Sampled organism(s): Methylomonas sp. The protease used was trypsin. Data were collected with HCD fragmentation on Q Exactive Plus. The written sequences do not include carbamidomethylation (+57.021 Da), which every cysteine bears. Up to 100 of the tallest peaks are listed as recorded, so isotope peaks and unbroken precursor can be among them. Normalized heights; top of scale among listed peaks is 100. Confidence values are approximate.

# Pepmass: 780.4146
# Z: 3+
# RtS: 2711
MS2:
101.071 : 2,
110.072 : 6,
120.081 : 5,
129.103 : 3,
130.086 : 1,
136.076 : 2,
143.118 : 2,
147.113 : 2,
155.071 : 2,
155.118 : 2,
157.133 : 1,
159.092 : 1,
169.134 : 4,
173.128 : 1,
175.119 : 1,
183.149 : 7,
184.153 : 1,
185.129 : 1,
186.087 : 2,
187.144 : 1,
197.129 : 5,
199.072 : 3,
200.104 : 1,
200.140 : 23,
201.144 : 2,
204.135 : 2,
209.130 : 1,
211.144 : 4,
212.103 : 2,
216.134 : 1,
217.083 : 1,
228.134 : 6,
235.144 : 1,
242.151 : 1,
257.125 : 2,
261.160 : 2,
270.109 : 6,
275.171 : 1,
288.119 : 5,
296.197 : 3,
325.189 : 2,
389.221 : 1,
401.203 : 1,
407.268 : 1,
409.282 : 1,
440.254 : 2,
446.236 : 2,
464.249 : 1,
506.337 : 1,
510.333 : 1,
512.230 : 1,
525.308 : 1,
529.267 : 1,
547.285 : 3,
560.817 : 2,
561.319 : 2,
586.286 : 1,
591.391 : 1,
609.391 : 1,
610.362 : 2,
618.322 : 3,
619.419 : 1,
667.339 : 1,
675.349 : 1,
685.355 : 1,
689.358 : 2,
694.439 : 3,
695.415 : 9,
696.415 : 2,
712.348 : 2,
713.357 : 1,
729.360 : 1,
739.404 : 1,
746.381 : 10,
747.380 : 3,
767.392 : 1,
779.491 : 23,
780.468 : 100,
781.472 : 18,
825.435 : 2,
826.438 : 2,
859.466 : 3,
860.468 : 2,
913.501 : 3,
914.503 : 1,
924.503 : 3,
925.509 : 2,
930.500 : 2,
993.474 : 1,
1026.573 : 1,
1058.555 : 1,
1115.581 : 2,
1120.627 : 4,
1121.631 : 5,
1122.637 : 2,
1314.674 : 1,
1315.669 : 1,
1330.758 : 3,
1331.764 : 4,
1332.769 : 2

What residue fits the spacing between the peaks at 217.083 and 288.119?
Spacing 71.036 -> alanine (A), residue mass 71.037.

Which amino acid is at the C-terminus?
It is lysine (K).

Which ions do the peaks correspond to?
[(147.113, "y1"), (204.135, "y2"), (275.171, "y3"), (389.221, "y4"), (446.236, "y5"), (547.285, "y6"), (618.322, "y7"), (689.358, "y8"), (746.381, "y9"), (859.466, "y10"), (930.500, "y11"), (1058.555, "y13"), (1115.581, "y14"), (1314.674, "y17"), (1026.573, "y26^2"), (217.083, "b2"), (288.119, "b3"), (401.203, "b4"), (529.267, "b6"), (586.286, "b7"), (685.355, "b8"), (129.103, "y1-H2O"), (130.086, "y1-NH3"), (729.360, "y9-NH3"), (199.072, "b2-H2O"), (270.109, "b3-H2O"), (667.339, "b8-H2O"), (186.087, "int. GAG"), (200.104, "int. GAA"), (228.134, "int. AGV"), (242.151, "int. AIG"), (257.125, "int. GAAG"), (747.380, "y9 13C"), (860.468, "y10 13C"), (1315.669, "y17 13C")]

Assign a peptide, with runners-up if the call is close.
1. DTAIGAGVGGLIGAAGGAAIGAATGNAGK - 0.99

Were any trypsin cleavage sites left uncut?
There are none.

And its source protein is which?
Glycine-zipper-containing OmpA-like membrane domain-containing protein (A1507_07310, A0A177NNA0, Methylomonas koyamae), residues 60 to 88; it is shared, with other genes numbering 1.

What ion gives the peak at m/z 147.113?
The signal at m/z 147.113 corresponds to y1, namely the last residue (K), charge 1+.